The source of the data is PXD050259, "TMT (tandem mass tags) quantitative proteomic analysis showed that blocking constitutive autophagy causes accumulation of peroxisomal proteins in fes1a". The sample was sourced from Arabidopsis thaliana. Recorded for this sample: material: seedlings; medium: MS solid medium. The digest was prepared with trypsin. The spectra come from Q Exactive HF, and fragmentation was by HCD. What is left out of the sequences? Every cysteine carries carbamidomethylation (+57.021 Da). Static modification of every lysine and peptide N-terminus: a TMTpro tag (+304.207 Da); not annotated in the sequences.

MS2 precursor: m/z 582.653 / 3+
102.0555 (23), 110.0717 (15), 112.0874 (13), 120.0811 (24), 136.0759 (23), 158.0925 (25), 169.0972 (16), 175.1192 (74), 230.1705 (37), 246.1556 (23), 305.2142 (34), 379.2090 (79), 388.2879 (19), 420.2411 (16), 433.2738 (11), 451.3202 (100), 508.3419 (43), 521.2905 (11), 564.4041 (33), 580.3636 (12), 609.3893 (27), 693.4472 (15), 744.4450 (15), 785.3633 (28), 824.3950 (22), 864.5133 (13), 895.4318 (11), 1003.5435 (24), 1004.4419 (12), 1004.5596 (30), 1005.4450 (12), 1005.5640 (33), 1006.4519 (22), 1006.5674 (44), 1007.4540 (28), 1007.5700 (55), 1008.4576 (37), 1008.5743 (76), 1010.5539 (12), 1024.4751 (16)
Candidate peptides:
  SESTDAEITGK (prob. 99%)
Modified residues: only the fixed ones; Formula: C61[13C]14H126N14[15N]4O28; Monoisotopic mass: 1744.9340 Da; Backbone bonds with an ion: 7 of 10; Precursor neutral mass: 1744.937 Da
Peak assignments:
m/z 451.3202: y1
m/z 508.3419: y2
m/z 609.3893: y3
m/z 521.2905: b2
m/z 824.3950: b5
m/z 895.4318: b6
m/z 1024.4751: b7
m/z 102.0555: Imm-E
m/z 305.2142: cleaved tag